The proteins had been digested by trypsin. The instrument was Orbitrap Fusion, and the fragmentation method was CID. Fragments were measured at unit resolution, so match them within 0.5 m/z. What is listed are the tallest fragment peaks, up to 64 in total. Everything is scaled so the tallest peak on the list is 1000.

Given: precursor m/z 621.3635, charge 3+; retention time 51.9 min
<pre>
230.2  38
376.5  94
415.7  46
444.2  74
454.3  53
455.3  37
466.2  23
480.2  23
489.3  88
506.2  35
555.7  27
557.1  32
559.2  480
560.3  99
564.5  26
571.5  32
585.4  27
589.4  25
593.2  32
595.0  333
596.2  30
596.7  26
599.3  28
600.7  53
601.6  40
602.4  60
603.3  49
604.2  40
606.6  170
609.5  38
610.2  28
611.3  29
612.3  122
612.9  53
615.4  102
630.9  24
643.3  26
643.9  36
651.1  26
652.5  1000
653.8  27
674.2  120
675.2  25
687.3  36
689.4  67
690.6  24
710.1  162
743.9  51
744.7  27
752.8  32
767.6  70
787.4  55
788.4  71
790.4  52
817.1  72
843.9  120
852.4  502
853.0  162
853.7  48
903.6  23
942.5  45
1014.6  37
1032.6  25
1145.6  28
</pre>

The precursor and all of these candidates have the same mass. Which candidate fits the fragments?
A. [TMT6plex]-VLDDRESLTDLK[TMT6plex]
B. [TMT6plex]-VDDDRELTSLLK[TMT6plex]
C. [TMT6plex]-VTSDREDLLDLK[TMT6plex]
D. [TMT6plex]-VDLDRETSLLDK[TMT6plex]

(B)
Counting the matched b and y ions gives 9 for A, 19 for B, 10 for C and 10 for D.

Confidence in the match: 99%
Annotated peaks: y9++ at 652.5, b3 at 559.2, y8++ at 595.0, y10++ at 710.1, b4 at 674.2, parent-H2O+++ at 615.4, b3 iso1 at 560.3, y2 at 489.3, b2 at 444.2, y4 at 689.4, y3 at 602.4, y5 at 790.4, b11++ at 743.9, y7-H2O at 1014.6, b10++ at 687.3, b4 iso1 at 675.2, y7 at 1032.6, b9++ at 630.9, y4 iso1 at 690.6, y6 at 903.6, b6++ at 480.2